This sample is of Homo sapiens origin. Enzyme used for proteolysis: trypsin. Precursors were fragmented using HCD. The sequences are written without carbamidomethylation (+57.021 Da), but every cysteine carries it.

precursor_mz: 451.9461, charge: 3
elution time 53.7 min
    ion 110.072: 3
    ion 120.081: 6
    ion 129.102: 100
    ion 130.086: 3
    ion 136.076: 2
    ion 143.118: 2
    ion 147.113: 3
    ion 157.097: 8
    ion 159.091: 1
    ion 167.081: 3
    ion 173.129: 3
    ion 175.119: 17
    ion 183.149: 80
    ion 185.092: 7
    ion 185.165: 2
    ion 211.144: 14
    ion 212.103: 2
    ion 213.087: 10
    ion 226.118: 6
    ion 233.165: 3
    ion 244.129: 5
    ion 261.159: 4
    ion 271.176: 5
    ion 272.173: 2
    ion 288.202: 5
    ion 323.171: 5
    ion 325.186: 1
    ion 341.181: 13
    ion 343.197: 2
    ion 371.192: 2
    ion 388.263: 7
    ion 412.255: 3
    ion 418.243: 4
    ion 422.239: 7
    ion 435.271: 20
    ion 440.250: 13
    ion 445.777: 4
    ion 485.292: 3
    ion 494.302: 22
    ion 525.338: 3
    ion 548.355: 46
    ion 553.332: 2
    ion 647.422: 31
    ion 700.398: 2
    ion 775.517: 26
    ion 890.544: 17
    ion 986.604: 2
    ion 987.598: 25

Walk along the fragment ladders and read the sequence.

Neutral mass 1352.816 Da (precursor m/z 451.9461, 3+).

From the C-terminus, the y series, with water plus one proton (19.018) as its origin:
y1 175.119: +156.101 = R
y2 288.202: +113.083 = L/I
y3 435.271: +147.069 = F
y4 548.355: +113.084 = L/I
y5 647.422: +99.067 = V
y6 775.517: +128.095 = K
y7 890.544: +115.027 = possibly D
y8 987.598: +97.054 = P
Gap from the last y ion to MH+: 366.23 = an unread stretch

Together the steps give {366.23}P{115.027}KVLFLR, with each open stretch written as its mass. Each L may be isoleucine.

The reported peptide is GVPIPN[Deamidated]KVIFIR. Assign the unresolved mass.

GVPI accounts for the 366.23 gap (calc. 366.227).
N[Deamidated] accounts for the 115.027 gap (calc. 115.027).
Calculated mass 1352.818 Da; observed 1352.816 Da.

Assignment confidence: very strong, 99%
Fragment matches: 120.081 = immonium F | 129.102 = a2 | 157.097 = b2 | 175.119 = y1 | 183.149 = internal PI-CO | 185.092 = internal PN[Deamidated]-CO | 211.144 = internal PI | 213.087 = internal PN[Deamidated] | 233.165 = internal IF-CO | 244.129 = internal N[Deamidated]K | 261.159 = internal IF | 271.176 = y2-NH3 | 288.202 = y2 | 341.181 = internal PN[Deamidated]K | 343.197 = internal N[Deamidated]KV | 388.263 = y6++ | 418.243 = y3-NH3 | 435.271 = y3 | 440.250 = internal PN[Deamidated]KV | 445.777 = y7++ | 494.302 = y8++ | 548.355 = y4 | 553.332 = internal PN[Deamidated]KVI | 647.422 = y5 | 700.398 = internal PN[Deamidated]KVIF | 775.517 = y6 | 890.544 = y7 | 987.598 = y8